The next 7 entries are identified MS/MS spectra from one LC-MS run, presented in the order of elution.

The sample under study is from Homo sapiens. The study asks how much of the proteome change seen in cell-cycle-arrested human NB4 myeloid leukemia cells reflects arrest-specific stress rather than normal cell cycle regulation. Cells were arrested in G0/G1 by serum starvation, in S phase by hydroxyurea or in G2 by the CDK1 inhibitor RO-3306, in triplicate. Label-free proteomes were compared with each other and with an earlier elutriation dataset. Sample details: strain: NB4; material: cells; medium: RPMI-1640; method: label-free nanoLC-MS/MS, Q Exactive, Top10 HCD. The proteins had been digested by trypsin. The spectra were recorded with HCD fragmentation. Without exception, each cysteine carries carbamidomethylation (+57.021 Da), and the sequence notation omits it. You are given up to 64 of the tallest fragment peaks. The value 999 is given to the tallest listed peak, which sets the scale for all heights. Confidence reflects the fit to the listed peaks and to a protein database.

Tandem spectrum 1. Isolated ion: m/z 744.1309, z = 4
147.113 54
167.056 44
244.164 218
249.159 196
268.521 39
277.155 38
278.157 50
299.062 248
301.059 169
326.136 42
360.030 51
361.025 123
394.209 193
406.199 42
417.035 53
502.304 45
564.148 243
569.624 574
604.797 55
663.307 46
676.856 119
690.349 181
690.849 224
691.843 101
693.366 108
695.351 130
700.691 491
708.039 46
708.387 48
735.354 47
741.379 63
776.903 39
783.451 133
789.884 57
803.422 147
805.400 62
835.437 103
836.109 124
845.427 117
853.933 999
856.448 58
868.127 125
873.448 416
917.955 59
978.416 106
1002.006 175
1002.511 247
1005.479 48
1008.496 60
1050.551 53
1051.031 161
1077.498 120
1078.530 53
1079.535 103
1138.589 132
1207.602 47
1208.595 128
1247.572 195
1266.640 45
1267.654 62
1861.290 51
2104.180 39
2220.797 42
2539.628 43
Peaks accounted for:
147.113 → y1 +K
244.164 → y2 +P
676.856 → y14(2+)
741.379 → y15(2+) +E
776.903 → y16(2+) +A
805.400 → y17(2+) +G
853.933 → y18(2+) +P
569.624 → y18(3+)
917.955 → y19(2+) +Q
1002.006 → y21(2+) +PA
700.691 → y22(3+) +P
835.437 → y26(3+)
663.307 → b8
873.448 → b10 +PL
1138.589 → b13 +PPA
1266.640 → b14 +Q
845.427 → y18-NH3(2+)
394.209 → PPAQ internal
502.304 → PPPPL internal
1002.511 → y21(2+) isotope
Top candidate: GEGAGPPPPLPPAQPGAEGGGDRGLGDRPAPK via the M+1 peak, 90%
Modified residues: none | Molecular formula: C128H202N40O42 | Share of listed intensity explained: 50% | Order not shown by the fragments: G1-P6, P9-L10, P12-A13, G19-A30

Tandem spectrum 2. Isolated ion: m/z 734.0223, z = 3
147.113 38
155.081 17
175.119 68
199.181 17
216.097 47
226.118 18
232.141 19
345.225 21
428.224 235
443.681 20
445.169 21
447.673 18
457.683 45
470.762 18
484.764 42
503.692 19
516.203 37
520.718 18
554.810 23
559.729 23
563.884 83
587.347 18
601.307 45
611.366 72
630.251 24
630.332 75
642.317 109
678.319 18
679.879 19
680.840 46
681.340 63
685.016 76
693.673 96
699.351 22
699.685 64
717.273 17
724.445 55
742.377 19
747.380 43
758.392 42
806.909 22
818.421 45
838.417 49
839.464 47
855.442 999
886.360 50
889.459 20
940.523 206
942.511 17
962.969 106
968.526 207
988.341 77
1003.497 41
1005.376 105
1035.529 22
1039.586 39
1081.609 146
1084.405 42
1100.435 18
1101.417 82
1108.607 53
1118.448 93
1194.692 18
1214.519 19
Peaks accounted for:
175.119 → y1 +R
630.332 → y5
758.392 → y6 +Q
855.442 → y7 +P
428.224 → y7(2+)
968.526 → y8 +I
484.764 → y8(2+)
1081.609 → y9 +I
1194.692 → y10 +I
216.097 → b2 +NT
445.169 → b4 +ND
516.203 → b5 +A
630.251 → b6 +N
717.273 → b7 +S
1005.376 → b9 +CQ
1118.448 → b10 +I
838.417 → y7-NH3
988.341 → b9-NH3
1100.435 → b10-H2O
1101.417 → b10-NH3
1214.519 → b11-NH3
226.118 → PQ internal
Top candidate: NTNDANSCQIIIPQNQVNR via the M+1 peak, 90%
Modified residues: only the fixed ones | Molecular formula: C88H147N31O33S | Share of listed intensity explained: 57% | Order not shown by the fragments: N1-T2, N3-D4, C8-Q9, N15-N18

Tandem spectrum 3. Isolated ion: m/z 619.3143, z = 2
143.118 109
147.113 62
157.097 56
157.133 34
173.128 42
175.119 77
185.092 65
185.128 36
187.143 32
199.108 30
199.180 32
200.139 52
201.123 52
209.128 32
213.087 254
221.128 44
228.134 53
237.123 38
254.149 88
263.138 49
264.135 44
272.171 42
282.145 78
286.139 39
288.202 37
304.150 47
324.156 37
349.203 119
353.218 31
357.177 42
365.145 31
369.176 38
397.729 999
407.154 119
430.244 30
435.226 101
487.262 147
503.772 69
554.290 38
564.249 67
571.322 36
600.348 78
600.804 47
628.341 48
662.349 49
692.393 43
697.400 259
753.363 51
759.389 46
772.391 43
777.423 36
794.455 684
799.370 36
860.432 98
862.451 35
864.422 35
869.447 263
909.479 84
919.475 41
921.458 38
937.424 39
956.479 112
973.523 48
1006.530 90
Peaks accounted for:
175.119 → y1 +R
272.171 → y2 +P
430.244 → y4 +GT
487.262 → y5 +G
600.348 → y6 +L
697.400 → y7 +P
349.203 → y7(2+)
794.455 → y8 +P
397.729 → y8(2+)
909.479 → y9 +D
1006.530 → y10 +P
503.772 → y10(2+)
554.290 → y11(2+) +T
777.423 → y8-NH3
185.092 → PD-CO internal
199.108 → TP internal
213.087 → PD internal
228.134 → LGG internal
Top candidate: [+43.0058]-STPDPPLGGTPR, 99%
Modified residues: carbamylation on the N-terminus | Molecular formula: C52H84N16O19 | Share of listed intensity explained: 55% | Order not shown by the fragments: G9-T10

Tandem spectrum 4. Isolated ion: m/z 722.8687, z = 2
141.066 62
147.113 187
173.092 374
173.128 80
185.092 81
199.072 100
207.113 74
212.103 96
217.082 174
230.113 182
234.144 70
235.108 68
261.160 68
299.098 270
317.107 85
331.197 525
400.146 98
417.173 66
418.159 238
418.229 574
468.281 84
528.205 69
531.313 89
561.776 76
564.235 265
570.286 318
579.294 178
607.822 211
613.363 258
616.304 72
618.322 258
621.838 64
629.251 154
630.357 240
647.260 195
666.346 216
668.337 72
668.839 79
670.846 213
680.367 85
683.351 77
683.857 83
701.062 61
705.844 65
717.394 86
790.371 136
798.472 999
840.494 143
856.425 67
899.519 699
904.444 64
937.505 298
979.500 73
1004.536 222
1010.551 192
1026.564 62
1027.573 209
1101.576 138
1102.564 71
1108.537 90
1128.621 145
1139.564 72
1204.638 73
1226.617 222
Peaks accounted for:
147.113 → y1 +K
234.144 → y2 +S
331.197 → y3 +P
418.229 → y4 +S
531.313 → y5 +L
798.472 → y8 +PAV
899.519 → y9 +T
1027.573 → y10 +Q
1128.621 → y11 +T
317.107 → b3 +[+43.0058]-GTD
418.159 → b4 +T
647.260 → b6 +QT
613.363 → y6-NH3
1010.551 → y10-NH3
1226.617 → y12-NH3
299.098 → b3-H2O
400.146 → b4-H2O
528.205 → b5-H2O
629.251 → b6-H2O
185.092 → SP internal
199.072 → TD-H2O internal
212.103 → TQ-H2O internal
217.082 → TD internal
230.113 → TQ internal
468.281 → PAVLS internal
Top candidate: [+43.0058]-GTDTQTPAVLSPSK, 99%
Modified residues: carbamylation on the N-terminus | Molecular formula: C60H101N17O24 | Share of listed intensity explained: 54% | Order not shown by the fragments: G1-D3, P7-V9

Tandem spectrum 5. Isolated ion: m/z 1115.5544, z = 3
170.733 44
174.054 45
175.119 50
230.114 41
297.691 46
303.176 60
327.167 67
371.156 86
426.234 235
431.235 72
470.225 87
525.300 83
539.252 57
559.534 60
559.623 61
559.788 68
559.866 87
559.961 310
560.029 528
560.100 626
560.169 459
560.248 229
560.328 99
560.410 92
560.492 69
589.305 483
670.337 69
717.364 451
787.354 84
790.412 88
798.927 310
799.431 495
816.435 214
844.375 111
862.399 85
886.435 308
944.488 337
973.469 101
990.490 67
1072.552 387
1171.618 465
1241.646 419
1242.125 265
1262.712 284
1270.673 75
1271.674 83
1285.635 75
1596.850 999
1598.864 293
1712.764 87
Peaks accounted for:
175.119 → y1 +R
303.176 → y2 +Q
431.235 → y3 +Q
589.305 → y5 +GT
717.364 → y6 +Q
816.435 → y7 +V
944.488 → y8 +Q
1072.552 → y9 +Q
1171.618 → y10 +V
1270.673 → y11 +V
1596.850 → y14 +PTQ
798.927 → y14(2+)
1241.646 → y24(2+)
790.412 → y14-NH3(2+)
371.156 → b4-H2O
470.225 → b5-H2O
844.375 → b9-H2O
230.114 → QT internal
327.167 → PTQ internal
426.234 → VPTQ internal
525.300 → PTQVV internal
799.431 → y14(2+) isotope
1271.674 → y11 isotope
Top candidate: ASETVSEASPGSTASQTGVPTQVVQQVQGTQQR via the M+1 peak, 90%
Modified residues: none | Molecular formula: C136H227N43O55 | Share of listed intensity explained: 55% | Order not shown by the fragments: A1-S9, P10-V19, P20-Q22, G29-T30

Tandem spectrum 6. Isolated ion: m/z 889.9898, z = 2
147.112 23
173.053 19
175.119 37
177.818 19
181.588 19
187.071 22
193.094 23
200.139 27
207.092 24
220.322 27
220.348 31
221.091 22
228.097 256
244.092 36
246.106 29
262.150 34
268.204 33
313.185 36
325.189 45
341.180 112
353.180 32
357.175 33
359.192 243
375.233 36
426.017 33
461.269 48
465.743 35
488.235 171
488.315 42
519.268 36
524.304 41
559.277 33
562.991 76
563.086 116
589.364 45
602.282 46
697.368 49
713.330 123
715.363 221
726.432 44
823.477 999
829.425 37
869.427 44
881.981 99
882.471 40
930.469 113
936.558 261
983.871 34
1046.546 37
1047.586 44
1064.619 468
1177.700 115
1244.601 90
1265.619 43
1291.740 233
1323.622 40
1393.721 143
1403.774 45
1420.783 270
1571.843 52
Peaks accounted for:
175.119 → y1 +R
262.150 → y2 +S
375.233 → y3 +L
488.315 → y4 +L
589.364 → y5 +T
726.432 → y6 +H
823.477 → y7 +P
936.558 → y8 +L
1064.619 → y9 +Q
1177.700 → y10 +I
1291.740 → y11 +N
1420.783 → y12 +E
246.106 → b2 +[+43.0058]-TT
359.192 → b3 +I
488.235 → b4 +E
602.282 → b5 +N
715.363 → b6 +I
1047.586 → y9-NH3
524.304 → y9-NH3(2+)
1403.774 → y12-NH3
228.097 → b2-H2O
341.180 → b3-H2O
244.092 → EN internal
357.175 → IEN internal
Top candidate: [+43.0058]-TTIENIQLPHTLLSR, 99%
Modified residues: carbamylation on the N-terminus | Molecular formula: C77H131N23O25 | Share of listed intensity explained: 69% | Order not shown by the fragments: T1-T2

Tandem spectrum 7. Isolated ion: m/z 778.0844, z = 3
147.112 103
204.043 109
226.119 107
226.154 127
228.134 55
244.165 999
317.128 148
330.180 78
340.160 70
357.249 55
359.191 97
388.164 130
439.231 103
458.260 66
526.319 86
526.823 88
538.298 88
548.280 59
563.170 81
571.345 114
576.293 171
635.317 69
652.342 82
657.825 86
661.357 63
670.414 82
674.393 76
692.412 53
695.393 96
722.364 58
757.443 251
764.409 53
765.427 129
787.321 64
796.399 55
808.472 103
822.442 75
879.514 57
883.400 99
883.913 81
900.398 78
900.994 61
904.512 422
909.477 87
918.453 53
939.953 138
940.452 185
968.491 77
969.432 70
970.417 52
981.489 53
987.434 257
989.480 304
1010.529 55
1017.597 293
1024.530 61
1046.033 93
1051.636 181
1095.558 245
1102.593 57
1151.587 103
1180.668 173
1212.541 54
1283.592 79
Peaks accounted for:
147.112 → y1 +K
244.165 → y2 +P
359.191 → y3 +D
458.260 → y4 +V
571.345 → y5 +I
670.414 → y6 +V
757.443 → y7 +S
904.512 → y8 +F
1017.597 → y9 +L
1180.668 → y10 +Y
340.160 → b3 +TTH
439.231 → b4 +V
538.298 → b5 +V
652.342 → b6 +N
765.427 → b7 +L
822.442 → b8 +G
909.477 → b9 +S
1151.587 → b11 +NQ
576.293 → b11(2+)
657.825 → b12(2+) +Y
226.154 → y2-H2O
635.317 → b6-NH3
228.134 → NL internal
Top candidate: TTHVVNLGSNQYLFSVIVDPK via the M+1 peak, 90%
Modified residues: none | Molecular formula: C106H167N27O32 | Share of listed intensity explained: 49% | Order not shown by the fragments: T1-H3, N10-Q11